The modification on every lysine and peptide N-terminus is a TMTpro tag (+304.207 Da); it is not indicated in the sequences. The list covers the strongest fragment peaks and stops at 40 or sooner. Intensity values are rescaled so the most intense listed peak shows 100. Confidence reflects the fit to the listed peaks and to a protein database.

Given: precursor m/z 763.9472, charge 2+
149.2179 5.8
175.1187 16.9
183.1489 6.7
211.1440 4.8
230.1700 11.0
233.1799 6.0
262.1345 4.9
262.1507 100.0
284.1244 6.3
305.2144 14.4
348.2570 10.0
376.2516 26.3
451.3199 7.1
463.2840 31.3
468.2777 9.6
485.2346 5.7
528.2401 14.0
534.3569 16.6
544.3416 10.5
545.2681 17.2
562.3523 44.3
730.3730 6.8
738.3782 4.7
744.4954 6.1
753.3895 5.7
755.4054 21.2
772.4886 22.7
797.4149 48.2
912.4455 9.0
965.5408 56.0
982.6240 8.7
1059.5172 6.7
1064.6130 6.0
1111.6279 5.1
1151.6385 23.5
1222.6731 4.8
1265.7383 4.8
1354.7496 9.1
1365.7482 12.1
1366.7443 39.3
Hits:
1. ASVPIPIPADSR | 0.99
Modified residues: only the fixed ones
Elemental formula: C62[13C]7H116N16[15N]2O20
Error: +0.6 ppm
Precursor neutral mass: 1525.880 Da
Annotation:
175.1187 y1+
262.1507 y2+
545.2681 y5+
755.4054 y7+
965.5408 y9+
1064.6130 y10+
1151.6385 y11+
376.2516 b1+
463.2840 b2+
562.3523 b3+
772.4886 b5+
982.6240 b7+
1265.7383 b10+
528.2401 y5-NH3+
738.3782 y7-NH3+
544.3416 b3-H2O+
348.2570 a1+
534.3569 a3+
744.4954 a5+
183.1489 internal PI-CO
211.1440 internal PI
284.1244 internal PAD
305.2144 tag ion

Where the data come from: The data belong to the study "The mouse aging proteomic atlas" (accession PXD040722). Source species: Mus musculus. Sample details: strain: C57BL/6J; genotype: wild type; mixed in run: ages 6, 15, 24 and 30 months. Enzyme used for proteolysis: trypsin. The instrument used was Orbitrap Fusion Lumos.